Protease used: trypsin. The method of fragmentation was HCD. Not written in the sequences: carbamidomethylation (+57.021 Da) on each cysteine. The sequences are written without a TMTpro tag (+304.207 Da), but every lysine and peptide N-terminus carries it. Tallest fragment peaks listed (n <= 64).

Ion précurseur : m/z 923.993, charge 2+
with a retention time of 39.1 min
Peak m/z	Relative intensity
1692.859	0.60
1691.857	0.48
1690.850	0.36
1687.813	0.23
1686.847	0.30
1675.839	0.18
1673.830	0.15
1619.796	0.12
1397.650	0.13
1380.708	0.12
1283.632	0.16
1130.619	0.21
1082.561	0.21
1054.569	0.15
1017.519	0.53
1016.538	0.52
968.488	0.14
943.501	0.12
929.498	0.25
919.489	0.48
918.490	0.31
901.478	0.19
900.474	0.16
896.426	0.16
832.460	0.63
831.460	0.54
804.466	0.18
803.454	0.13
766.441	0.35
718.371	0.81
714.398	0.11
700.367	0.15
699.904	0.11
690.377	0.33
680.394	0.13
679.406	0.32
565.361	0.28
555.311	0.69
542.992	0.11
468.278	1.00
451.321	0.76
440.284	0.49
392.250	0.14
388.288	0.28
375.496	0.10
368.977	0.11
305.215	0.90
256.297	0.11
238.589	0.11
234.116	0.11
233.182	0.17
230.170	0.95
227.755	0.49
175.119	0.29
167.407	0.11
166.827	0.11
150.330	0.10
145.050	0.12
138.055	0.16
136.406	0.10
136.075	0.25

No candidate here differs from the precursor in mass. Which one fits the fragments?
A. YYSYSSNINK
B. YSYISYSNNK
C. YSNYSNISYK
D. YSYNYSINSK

Option B. The counts of b and y ions that match are 4 for A, 11 for B, 3 for C and 4 for D.

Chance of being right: 0.99
Peak labels:
136.075: imm(Y)
305.215: tag ion
440.284: a1
451.321: y1
468.278: b1
555.311: b2
565.361: y2
679.406: y3
690.377: a3
700.367: b3-H2O
718.371: b3
766.441: y4
831.460: b4
900.474: b5-H2O
918.490: b5
929.498: y5
1016.538: y6